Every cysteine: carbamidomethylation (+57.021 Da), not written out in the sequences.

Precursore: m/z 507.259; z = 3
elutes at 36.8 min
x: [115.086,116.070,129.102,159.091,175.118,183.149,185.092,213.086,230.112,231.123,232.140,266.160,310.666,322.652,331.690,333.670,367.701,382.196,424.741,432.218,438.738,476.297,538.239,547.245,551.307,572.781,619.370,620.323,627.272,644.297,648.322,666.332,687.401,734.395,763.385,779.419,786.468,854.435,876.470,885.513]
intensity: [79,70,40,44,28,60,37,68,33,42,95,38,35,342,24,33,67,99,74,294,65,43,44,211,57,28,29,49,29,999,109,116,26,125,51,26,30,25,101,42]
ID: KHWVDPLPDAEGR
How sure: 99%
Calculated monoisotopic mass: 1518.7579 Da
Explained intensity: 76%
Protein: ATP-dependent RNA helicase DHX8 (DHX8, Q14562)
Order not fixed by the main ion series: K1-H2, W3-V4, A10-E11
Peak identities: 175.118 -> y1; 232.140 -> y2; 432.218 -> y4; 547.245 -> y5; 644.297 -> y6; 322.652 -> y6(2+); 854.435 -> y8; 266.160 -> b2; 551.307 -> b4; 666.332 -> b5; 333.670 -> b5(2+); 763.385 -> b6; 382.196 -> b6(2+); 876.470 -> b7; 438.738 -> b7(2+); 627.272 -> y6-NH3; 648.322 -> b5-H2O; 185.092 -> DP-CO internal; 213.086 -> DP internal; 538.239 -> HWVD internal; 159.091 -> immonium W

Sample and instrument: The biological source of the sample is Homo sapiens. Fragmented by HCD.